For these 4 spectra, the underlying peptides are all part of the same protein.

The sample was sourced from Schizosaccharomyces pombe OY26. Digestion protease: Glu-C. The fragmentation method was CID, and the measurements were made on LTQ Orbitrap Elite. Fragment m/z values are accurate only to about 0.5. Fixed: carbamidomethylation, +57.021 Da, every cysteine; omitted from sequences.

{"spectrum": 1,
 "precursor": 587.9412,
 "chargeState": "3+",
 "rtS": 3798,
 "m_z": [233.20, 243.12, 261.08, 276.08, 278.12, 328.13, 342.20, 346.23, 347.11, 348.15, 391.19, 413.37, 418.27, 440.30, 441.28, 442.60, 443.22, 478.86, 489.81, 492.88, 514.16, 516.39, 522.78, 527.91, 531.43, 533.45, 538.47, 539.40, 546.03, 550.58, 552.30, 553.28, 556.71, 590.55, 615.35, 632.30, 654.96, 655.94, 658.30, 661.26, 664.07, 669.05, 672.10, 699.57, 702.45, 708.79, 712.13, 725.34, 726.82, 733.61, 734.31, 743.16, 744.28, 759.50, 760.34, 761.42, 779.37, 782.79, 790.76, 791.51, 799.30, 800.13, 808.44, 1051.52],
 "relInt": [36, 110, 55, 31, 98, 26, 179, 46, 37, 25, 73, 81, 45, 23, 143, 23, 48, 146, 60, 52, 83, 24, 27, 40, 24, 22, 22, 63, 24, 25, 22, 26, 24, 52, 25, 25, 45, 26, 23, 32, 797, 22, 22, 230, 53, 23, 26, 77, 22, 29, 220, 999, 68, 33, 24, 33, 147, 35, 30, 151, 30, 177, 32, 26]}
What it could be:
1) YNSAPNYRELYDKE, firm
Marked peaks:
  743.16 y12²⁺
  664.07 y10²⁺
  699.57 y11²⁺
  734.31 y12-NH3²⁺ or y12-H2O²⁺
  800.13 y13²⁺
  779.37 y6-NH3
  278.12 b2
  391.19 y3
  276.08 y2
  615.35 y9²⁺

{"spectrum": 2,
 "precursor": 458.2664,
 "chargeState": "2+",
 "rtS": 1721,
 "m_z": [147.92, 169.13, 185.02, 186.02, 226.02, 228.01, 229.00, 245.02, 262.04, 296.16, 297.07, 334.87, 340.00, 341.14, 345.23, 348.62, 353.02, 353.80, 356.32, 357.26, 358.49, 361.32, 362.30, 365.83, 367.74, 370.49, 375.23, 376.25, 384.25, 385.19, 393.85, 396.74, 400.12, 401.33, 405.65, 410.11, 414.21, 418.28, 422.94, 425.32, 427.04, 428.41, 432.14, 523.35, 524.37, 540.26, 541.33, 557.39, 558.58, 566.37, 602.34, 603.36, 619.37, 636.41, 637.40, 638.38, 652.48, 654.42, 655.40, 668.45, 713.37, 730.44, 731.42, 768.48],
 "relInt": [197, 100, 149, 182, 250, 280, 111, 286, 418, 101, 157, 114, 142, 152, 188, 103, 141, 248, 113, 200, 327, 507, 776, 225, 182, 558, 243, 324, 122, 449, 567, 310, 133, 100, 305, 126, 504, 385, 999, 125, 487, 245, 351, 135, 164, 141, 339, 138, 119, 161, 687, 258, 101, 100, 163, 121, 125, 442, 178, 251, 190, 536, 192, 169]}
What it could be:
1) ANKKVLNE, firm
Marked peaks:
  422.94 y7²⁺
  602.34 y5
  730.44 y6
  654.42 b6
  262.04 y2
  541.33 b5
  603.36 y5 13C
  375.23 y3
  365.83 y6²⁺
  147.92 y1
  731.42 y6 13C
  713.37 y6-NH3
  186.02 b2
  655.40 b6 13C
  768.48 b7
  637.40 b6-NH3
  297.07 b3-NH3
  523.35 b5-H2O
  296.16 b3-H2O
  636.41 b6-H2O
  169.13 b2-NH3

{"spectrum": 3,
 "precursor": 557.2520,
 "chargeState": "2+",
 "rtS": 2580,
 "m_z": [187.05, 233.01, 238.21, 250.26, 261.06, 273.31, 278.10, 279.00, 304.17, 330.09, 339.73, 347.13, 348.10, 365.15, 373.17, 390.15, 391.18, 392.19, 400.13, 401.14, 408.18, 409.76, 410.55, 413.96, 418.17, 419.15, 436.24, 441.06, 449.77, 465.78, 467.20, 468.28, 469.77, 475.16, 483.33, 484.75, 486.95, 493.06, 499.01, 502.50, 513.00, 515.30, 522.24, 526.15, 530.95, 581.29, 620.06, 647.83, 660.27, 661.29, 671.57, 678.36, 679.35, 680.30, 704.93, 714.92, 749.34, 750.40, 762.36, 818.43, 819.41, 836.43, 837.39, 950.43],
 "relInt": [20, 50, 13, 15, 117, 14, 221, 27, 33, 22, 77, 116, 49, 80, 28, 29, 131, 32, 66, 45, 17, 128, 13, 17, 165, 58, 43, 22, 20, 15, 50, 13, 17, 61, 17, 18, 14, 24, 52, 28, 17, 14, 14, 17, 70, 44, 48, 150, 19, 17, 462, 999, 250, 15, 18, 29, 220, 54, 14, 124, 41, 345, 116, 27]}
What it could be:
1) YNSAPNYRE, firm
Marked peaks:
  678.36 y5
  836.43 y7
  679.35 y5 13C
  278.10 b2
  749.34 y6
  418.17 b4-H2O
  409.76 y7-H2O²⁺
  818.43 y7-H2O
  261.06 b2-NH3
  347.13 b3-H2O
  837.39 y7 13C
  365.15 b3
  339.73 y5²⁺
  750.40 y6 13C
  467.20 y3
  581.29 y4
  436.24 b4
  304.17 y2
  950.43 y8
  468.28 y3 13C

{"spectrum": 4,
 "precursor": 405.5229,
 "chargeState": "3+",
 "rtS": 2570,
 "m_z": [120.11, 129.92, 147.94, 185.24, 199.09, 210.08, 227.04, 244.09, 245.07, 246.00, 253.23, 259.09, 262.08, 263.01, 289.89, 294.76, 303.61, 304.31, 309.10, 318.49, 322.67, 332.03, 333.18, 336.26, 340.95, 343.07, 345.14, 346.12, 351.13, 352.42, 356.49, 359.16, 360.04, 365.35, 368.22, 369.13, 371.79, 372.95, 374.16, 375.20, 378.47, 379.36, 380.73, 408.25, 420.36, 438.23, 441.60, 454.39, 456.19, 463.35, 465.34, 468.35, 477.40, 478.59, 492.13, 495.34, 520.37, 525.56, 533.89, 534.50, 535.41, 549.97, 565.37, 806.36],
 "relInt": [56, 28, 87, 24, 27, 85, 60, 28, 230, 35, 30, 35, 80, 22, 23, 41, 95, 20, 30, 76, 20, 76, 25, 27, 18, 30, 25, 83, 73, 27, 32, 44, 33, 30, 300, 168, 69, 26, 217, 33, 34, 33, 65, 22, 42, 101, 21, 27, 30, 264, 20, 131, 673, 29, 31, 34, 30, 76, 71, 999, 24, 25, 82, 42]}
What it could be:
1) RGHSPAEAFNE, firm
Marked peaks:
  534.50 b10²⁺
  477.40 b9²⁺
  368.22 b7²⁺
  245.07 y2-NH3
  468.35 b9-H2O²⁺
  438.23 b4
  303.61 b6²⁺
  147.94 y1
  262.08 y2
  351.13 b3
  120.11 imm(F)
  806.36 b8
  244.09 y2-H2O

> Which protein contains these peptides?
Probable ketol-acid reductoisomerase, mitochondrial (ilv5, P78827).

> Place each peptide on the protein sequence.
RGHSPAEAFNE (288-298), ANKKVLNE (341-348), YNSAPNYRE (365-373), YNSAPNYRELYDKE (365-378).

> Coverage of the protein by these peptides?
The covered part amounts to 33 of 404 residues (8%).